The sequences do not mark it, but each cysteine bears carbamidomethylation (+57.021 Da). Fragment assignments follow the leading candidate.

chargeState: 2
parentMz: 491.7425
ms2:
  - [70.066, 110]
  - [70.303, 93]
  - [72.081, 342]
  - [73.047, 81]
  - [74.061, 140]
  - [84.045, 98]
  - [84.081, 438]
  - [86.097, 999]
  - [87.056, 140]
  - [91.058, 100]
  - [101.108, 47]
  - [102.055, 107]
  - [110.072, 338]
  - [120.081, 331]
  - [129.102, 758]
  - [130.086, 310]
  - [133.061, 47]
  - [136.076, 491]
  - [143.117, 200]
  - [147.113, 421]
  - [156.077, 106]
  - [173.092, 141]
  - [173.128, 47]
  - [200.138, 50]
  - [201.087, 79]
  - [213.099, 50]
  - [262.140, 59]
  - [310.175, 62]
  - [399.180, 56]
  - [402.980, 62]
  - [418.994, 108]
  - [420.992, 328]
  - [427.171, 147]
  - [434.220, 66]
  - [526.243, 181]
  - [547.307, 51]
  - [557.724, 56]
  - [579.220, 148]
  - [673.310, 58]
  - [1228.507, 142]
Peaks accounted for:
- y1 +K, 147.11
- y2 +Y, 310.18
- b3 +[+27.9949]-FNH, 427.17
- b4 +V, 526.24
- b5 +F, 673.31
- y1-18, 129.10
- y1-17, 130.09
- a3, 399.18
- V immonium, 72.08
- K-17 immonium, 84.08
- N immonium, 87.06
- K immonium, 101.11
- H immonium, 110.07
- F immonium, 120.08
- Y immonium, 136.08
Interpretation: [+27.9949]-FNHVFYK - 0.80
Measured neutral mass: 981.470 Da

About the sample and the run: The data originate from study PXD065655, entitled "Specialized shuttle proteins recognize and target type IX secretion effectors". Species of origin: Flavobacterium johnsoniae. Sample conditions: strain: CJ1827 (streptomycin-resistant derivative of ATCC 17061); material: cell lysate; medium: Casitone Yeast Extract (CYE); extract: anti-GFP co-immunoprecipitation after DSSO cross-linking. The sample was digested using trypsin. These spectra were measured on Q Exactive Plus. Processing: isotope clusters collapsed and converted to charge 1; other peaks left as measured.